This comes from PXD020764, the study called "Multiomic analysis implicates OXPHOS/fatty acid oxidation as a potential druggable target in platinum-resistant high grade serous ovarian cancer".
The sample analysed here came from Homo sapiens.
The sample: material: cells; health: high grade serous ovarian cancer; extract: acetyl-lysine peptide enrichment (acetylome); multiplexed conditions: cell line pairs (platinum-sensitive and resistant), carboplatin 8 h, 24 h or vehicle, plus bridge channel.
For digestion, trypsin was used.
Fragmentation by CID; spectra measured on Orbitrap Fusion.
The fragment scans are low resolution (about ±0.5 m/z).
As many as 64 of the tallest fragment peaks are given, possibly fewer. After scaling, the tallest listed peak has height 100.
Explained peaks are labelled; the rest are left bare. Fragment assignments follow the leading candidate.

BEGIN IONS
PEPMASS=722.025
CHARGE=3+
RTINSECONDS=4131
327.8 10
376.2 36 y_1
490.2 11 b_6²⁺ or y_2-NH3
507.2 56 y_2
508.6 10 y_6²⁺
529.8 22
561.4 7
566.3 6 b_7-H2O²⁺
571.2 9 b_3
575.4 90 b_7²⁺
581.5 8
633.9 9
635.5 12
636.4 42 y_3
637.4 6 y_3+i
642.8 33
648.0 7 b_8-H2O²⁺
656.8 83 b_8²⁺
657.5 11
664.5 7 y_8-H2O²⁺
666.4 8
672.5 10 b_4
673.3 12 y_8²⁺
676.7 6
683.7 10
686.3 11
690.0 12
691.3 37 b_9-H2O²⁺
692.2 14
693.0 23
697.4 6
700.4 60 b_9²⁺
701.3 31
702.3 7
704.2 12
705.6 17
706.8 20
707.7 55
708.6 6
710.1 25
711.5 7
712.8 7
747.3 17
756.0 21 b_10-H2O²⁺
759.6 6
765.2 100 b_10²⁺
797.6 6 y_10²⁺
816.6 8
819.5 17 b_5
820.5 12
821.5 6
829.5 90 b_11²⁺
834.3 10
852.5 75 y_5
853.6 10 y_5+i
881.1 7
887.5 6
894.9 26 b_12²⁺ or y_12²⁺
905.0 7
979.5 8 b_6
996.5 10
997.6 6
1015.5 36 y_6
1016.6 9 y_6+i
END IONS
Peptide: [+229.1629]-FGHTFC[+57.0215]K[+42.0106]YSEEMK[+229.1629] (99%)
Formula: C92[13C]8H148N20[15N]2O27S2 | Monoisotopic mass: 2163.0535 Da | Bond coverage: 10 of 12 | Species: Homo sapiens | Observed mass: 2163.053 Da